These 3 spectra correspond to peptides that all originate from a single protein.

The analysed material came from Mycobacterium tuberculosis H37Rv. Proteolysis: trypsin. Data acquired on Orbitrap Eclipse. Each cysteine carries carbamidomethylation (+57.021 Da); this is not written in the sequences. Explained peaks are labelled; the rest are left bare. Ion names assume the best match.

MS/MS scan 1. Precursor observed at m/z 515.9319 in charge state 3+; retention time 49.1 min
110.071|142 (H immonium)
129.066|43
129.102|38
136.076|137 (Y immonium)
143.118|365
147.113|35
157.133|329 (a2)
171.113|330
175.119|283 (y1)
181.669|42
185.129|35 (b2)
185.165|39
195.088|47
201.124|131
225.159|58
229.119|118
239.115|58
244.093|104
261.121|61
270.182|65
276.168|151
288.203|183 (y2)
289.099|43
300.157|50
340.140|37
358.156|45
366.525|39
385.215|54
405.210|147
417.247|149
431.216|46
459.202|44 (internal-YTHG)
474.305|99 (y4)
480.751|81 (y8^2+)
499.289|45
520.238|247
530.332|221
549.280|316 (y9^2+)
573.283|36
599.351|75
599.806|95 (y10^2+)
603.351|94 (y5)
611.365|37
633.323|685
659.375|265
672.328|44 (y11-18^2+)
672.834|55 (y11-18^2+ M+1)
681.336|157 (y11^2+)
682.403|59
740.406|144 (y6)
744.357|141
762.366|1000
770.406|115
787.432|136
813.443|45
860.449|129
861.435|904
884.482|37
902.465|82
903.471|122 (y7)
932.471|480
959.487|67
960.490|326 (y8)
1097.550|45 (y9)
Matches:
1. AIYTHGYHESVLR [99%]
Likely also present: VAVELDETR, charge 2, m/z 516.27; its peaks: b2 171.11, b3 270.18, y2 276.17, y3 405.21, y4 520.24, y5 633.32, y6 762.37, y7 861.44, y8 932.47

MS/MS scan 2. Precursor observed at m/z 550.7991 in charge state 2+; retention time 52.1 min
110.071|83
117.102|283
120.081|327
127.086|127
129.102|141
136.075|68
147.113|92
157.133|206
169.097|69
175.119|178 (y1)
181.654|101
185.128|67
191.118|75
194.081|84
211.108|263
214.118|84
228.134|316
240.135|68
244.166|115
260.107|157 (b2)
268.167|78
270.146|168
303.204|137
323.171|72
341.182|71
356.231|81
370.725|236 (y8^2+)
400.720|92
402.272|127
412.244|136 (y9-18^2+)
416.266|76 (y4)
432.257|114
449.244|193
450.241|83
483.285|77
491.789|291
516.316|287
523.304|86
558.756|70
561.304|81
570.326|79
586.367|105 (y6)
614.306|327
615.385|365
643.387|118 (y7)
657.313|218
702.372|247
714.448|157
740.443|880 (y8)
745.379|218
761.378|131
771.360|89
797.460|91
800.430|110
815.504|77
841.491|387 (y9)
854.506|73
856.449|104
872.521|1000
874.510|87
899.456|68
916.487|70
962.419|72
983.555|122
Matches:
1. VCTPGGIVAAR [99%]
Likely also present: VQGTVVNVGVK, charge 2, m/z 550.33; its peaks: y1 147.11, b2 228.13, y3 303.20, y4 402.27, y5 516.32, y6 615.39, y7 714.45, y8 815.50, y9 872.52

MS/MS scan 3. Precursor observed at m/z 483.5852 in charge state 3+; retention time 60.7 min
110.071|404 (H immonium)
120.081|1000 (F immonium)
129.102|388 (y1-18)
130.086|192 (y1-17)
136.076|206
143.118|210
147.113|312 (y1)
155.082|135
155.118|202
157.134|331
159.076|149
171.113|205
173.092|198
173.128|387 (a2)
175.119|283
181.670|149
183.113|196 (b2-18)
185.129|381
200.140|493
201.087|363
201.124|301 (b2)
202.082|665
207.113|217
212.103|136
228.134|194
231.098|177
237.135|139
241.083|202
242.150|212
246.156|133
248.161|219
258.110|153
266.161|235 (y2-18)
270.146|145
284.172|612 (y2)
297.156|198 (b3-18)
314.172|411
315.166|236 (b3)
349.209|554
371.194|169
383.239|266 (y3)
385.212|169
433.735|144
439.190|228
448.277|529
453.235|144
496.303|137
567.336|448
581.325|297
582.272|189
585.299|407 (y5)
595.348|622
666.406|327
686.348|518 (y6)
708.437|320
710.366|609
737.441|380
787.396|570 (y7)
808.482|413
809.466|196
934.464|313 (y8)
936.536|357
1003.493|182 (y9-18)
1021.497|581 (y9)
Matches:
1. LSNISFTTSDVHK [99%]
Likely also present: IAEAEGAAAVALHAR, charge 3, m/z 483.93; its peaks: y1 175.12, b2 185.13, y2 246.16, b3 314.17, y4 496.30, y5 567.34, y6 666.41, y7 737.44, y8 808.48, y10 936.54

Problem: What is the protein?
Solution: Methyltransferase domain-containing protein (Rv0839, I6X9X6).

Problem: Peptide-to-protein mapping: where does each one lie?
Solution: AIYTHGYHESVLR (7-19), LSNISFTTSDVHK (88-100), VCTPGGIVAAR (133-143).

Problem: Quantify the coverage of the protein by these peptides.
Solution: 14% coverage, from 37 of 270 residues.